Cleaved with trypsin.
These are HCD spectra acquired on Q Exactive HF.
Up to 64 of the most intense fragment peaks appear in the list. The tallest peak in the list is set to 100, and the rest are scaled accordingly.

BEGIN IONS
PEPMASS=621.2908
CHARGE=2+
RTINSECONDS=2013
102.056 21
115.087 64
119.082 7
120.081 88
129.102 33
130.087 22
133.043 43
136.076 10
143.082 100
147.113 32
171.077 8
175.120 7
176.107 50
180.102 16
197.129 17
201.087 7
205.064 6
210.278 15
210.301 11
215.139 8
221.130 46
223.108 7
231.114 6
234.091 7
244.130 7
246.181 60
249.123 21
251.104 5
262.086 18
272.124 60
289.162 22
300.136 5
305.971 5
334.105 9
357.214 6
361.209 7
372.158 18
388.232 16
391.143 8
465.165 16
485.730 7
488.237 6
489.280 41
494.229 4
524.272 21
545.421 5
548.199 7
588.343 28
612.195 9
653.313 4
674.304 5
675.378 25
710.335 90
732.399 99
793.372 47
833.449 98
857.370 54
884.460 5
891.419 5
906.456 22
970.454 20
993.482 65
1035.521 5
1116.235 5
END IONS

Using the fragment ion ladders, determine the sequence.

With a charge of 2+, the precursor at m/z 621.2908 amounts to 1240.567 Da as a neutral molecule.

y series, C-terminal residue first, counted from water plus a proton (19.018):
y1 147.113: +128.095 = K
y2 246.181: +99.068 = V
y3 361.209: +115.028 = D
y4 524.272: +163.063 = Y
y5 653.313: +129.041 = E
y6 710.335: +57.022 = G
y7 857.370: +147.035 = M(+15.99)
y8 970.454: +113.084 = L/I
The gap from the last y ion to the whole peptide (MH+) is 271.12, which corresponds to perhaps D + R (order unknown)

The b series is read from the N-terminus and starts from a proton (1.007):
b2 143.082: +142.075 = possibly A + A
b3 272.124: +129.042 = E

Combined: <142.075>ELM[Oxidation]GEYDVK. These steps give only the mass of each gap. L = Leu or Ile.

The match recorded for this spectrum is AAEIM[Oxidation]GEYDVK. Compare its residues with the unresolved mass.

AA weighs 142.074, for the gap of 142.075.
Whole peptide: calculated 1240.565 Da, measured 1240.567.

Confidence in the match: 99%
Assignments:
102.056  imm E
115.087  a_2
129.102  y_1-H2O
130.087  y_1-NH3
136.076  imm Y
143.082  b_2
147.113  y_1
244.130  a_3
246.181  y_2
272.124  b_3
334.105  M[Oxidation]GE internal
361.209  y_3
485.730  y_8^2
524.272  y_4
653.313  y_5
710.335  y_6
793.372  y_7-CH4SO
857.370  y_7
906.456  y_8-CH4SO
970.454  y_8
Further peaks fit a co-eluting peptide: FTC[Carbamidomethyl]TGSVTVGGR (2+, m/z 621.30): y_1 175.120, b_2 249.123, y_3 289.162, y_4 388.232, y_5 489.280, y_6 588.343, y_7 675.378, y_8 732.399, y_9 833.449, y_10 993.482